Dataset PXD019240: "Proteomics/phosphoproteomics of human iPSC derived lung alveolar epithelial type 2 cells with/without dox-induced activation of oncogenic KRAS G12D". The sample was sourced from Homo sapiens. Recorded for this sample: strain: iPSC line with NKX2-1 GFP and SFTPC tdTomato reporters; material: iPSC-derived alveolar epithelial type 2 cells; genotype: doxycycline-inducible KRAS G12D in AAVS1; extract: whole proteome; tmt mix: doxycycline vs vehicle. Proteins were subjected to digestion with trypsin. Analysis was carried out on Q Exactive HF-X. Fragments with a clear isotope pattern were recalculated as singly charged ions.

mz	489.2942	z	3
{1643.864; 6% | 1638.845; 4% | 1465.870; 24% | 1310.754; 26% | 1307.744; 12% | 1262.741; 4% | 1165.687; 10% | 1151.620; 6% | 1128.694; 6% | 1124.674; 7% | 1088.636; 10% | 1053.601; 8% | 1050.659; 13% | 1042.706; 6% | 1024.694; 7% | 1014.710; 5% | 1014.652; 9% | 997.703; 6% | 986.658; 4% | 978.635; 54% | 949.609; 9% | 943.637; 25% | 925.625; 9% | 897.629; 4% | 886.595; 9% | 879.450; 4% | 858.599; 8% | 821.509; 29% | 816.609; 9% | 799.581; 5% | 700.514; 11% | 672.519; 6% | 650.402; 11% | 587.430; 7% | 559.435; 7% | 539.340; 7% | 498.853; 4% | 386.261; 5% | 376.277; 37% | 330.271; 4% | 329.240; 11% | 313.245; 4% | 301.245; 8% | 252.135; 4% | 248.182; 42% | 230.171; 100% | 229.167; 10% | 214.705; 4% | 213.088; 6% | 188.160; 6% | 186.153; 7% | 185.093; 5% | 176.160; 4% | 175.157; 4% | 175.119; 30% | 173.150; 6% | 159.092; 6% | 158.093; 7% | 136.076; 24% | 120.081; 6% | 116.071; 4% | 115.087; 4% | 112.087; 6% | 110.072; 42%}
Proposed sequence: (tmt)-K(tmt)LWQNYR
ID confidence: 98%
Explained intensity: 34%; Bond coverage: 6 of 6; Protein: E3 ubiquitin-protein ligase TRIM65 (TRIM65, Q6PJ69); Protein's organism: Homo sapiens; Observed mass: 1464.861 Da; Residues whose order the peaks leave open: none
Fragment annotation: 112.087 is R-NH3 immonium, 136.076 is Y immonium, 158.093 is y1-NH3, 159.092 is W immonium, 175.119 is y1, 230.171 is intact tag, 559.435 is a1, 587.430 is b1, 672.519 is a2, 700.514 is b2, 858.599 is a3, 879.450 is y6, 886.595 is b3, 986.658 is a4, 1014.652 is b4, 1128.694 is b5, 1465.870 is p